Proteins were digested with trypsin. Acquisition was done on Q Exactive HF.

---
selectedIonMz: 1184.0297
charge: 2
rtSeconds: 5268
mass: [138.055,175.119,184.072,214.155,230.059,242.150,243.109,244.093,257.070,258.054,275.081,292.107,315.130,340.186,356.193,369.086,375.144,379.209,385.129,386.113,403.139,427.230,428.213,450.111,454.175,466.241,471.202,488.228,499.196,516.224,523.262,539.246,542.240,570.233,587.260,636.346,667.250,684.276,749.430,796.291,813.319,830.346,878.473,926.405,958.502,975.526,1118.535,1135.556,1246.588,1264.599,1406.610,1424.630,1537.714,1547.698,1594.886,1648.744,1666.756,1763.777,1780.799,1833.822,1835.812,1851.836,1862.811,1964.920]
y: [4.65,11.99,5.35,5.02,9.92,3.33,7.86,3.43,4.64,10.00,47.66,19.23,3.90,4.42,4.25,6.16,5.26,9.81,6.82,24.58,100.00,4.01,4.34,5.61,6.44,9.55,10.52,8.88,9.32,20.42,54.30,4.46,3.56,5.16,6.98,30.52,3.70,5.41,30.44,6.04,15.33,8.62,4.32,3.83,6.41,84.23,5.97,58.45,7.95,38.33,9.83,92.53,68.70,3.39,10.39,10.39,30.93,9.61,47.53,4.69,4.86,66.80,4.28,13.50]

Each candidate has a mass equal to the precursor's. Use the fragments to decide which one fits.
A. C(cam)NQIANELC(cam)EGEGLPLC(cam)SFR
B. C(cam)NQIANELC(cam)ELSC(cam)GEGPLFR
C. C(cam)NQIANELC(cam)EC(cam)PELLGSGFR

The answer is C, C(cam)NQIANELC(cam)EC(cam)PELLGSGFR. Match counts for b and y ions: 15 for A, 15 for B and 21 for C.

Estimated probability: 99%
Interpreted peaks: y1 = 175.12 | QI-CO internal = 214.16 | QI internal = 242.15 | NQ internal = 243.11 | NE internal = 244.09 | b2-H2O = 257.07 | b2-NH3 = 258.05 | b2 = 275.08 | ANE internal = 315.13 | PEL internal = 340.19 | NQI internal = 356.19 | a3 = 375.14 | y3 = 379.21 | b3-H2O = 385.13 | b3-NH3 = 386.11 | b3 = 403.14 | NQIA internal = 427.23 | IANE internal = 428.21 | C(cam)EC(cam) internal = 450.11 | y4 = 466.24 | a4 = 488.23 | b4-NH3 = 499.20 | b4 = 516.22 | y5 = 523.26 | b5-NH3 = 570.23 | b5 = 587.26 | y6 = 636.35 | b6-NH3 = 684.28 | y7 = 749.43 | b7-NH3 = 813.32 | b7 = 830.35 | y8 = 878.47 | y9-NH3 = 958.50 | y9 = 975.53 | y10-NH3 = 1118.54 | y10 = 1135.56 | y11-H2O = 1246.59 | y11 = 1264.60 | y12-H2O = 1406.61 | y12 = 1424.63 | y13 = 1537.71 | y14-H2O = 1648.74 | y14 = 1666.76 | y15-NH3 = 1763.78 | y15 = 1780.80 | y16-H2O = 1833.82 | y16 = 1851.84 | y17 = 1964.92